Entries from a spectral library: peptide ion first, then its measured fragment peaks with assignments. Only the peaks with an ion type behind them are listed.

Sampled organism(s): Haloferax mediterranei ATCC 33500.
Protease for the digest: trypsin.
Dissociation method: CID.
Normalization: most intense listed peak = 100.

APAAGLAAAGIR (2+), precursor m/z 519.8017
70.063 100 Imm-P
86.096 15 Imm-L/I
141.100 63 a2
169.095 98 b2
175.121 44 y1
240.132 40 b3
271.136 15 int. AAAG
288.207 36 y2
368.189 25 b5
410.234 36 int. PAAGL
416.253 28 y4
453.282 32 a6
481.281 21 b6
484.282 56 y11++
558.332 36 y6
728.444 56 y8
799.474 62 y9
870.510 70 y10
Posterior probability: 90%

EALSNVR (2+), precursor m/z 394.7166
72.079 11 Imm-V
86.096 88 Imm-L/I
173.091 16 a2
175.118 16 y1
183.074 26 b2-H2O
201.087 32 b2
274.190 13 y2
285.667 10 y5-H2O++
296.159 19 b3-H2O
314.172 4 b3
315.164 8 int. LSN
330.198 5 y6++
385.706 10 precursor-H2O++
388.228 30 y3
475.258 100 y4
588.344 19 y5
596.307 4 b6-H2O
659.373 3 y6
Posterior probability: 99%